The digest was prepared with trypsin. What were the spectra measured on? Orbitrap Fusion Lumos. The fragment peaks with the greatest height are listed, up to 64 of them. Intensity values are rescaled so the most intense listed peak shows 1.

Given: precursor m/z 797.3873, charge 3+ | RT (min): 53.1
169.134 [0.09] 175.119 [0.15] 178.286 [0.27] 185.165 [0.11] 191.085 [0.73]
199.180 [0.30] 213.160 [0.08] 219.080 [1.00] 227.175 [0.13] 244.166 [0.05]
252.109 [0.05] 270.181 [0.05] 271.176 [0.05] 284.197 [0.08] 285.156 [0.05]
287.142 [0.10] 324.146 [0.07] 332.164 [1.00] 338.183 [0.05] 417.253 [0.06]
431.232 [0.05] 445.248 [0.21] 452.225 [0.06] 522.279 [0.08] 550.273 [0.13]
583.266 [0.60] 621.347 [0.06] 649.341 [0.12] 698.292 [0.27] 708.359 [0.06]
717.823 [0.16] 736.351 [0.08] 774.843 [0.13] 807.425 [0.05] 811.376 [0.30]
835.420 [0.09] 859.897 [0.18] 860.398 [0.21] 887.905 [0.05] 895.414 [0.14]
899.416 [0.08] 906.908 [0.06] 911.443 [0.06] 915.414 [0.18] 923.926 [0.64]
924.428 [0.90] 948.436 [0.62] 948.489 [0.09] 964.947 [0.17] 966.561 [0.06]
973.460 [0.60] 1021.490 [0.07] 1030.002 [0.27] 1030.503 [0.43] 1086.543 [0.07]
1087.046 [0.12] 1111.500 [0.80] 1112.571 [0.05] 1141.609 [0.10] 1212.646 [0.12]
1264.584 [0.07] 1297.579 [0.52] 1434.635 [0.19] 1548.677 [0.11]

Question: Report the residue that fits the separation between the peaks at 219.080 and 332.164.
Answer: With a residue mass of 113.084, leucine or isoleucine (L/I) matches the gap of 113.084.

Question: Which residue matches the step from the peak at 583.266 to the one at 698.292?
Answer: A difference of 115.026 is observed; it matches aspartate (D), residue mass 115.027.

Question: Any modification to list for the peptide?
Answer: Modifications to report: none.

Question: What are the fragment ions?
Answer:
- 175.119: y1 +R
- 338.183: y2 +Y
- 452.225: y3 +N
- 583.266: y4 +M
- 698.292: y5 +D
- 811.376: y6 +L
- 948.436: y7 +H
- 1111.500: y8 +Y
- 1297.579: y9 +W
- 1434.635: y10 +H
- 717.823: y10++
- 1548.677: y11 +N
- 774.843: y11++
- 859.897: y13++ +GL
- 895.414: y14++ +A
- 923.926: y15++ +G
- 973.460: y16++ +V
- 1030.002: y17++ +I
- 1086.543: y18++ +I
- 219.080: b2 +SM
- 332.164: b3 +I
- 445.248: b4 +I
- 915.414: y15-NH3++
- 964.947: y16-NH3++
- 1021.490: y17-NH3++
- 191.085: a2
- 417.253: a4
- 185.165: internal-IV-CO
- 199.180: internal-II-CO
- 213.160: internal-IV
- 227.175: internal-II
- 252.109: internal-NH
- 270.181: internal-IVG
- 285.156: internal-GLN
- 324.146: internal-HW
- 860.398: y13++ isotope
- 924.428: y15++ isotope
- 1030.503: y17++ isotope
- 1087.046: y18++ isotope

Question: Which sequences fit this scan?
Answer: {"SMIIVGAGLNHWYHLDMNYR": 0.99}